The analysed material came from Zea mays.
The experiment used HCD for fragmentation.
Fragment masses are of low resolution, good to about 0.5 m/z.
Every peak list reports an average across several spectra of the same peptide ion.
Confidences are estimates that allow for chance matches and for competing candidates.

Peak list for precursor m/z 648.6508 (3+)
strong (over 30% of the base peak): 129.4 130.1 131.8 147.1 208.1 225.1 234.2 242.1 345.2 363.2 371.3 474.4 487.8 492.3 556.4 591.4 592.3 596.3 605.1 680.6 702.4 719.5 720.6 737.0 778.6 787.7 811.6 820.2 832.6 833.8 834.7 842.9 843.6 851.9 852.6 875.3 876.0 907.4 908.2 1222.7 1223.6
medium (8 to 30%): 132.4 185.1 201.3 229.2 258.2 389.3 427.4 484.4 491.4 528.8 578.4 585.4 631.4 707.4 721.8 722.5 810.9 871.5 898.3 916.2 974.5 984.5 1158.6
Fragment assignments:
147.1	y_1
234.2	y_2
242.1	b_2
363.2	y_3
371.3	b_3
492.3	y_4
585.4	b_5
591.4	y_5
680.6	y_11^2
719.5	y_6
720.6	y_6 iso1
722.5	b_6
737.0	y_12^2
787.7	y_13^2
832.6	y_7
851.9	y_14^2
916.2	y_15^2
984.5	b_8
1222.7	y_10
1223.6	y_10 iso1
Peptide matches:
- LQETLHDM[+15.9949]QLQVEESK - 99%
PTMs: oxidation on M8
Matched intensity: 38%
Bond coverage: 14 of 15
Residues the ladder does not order: D7-M8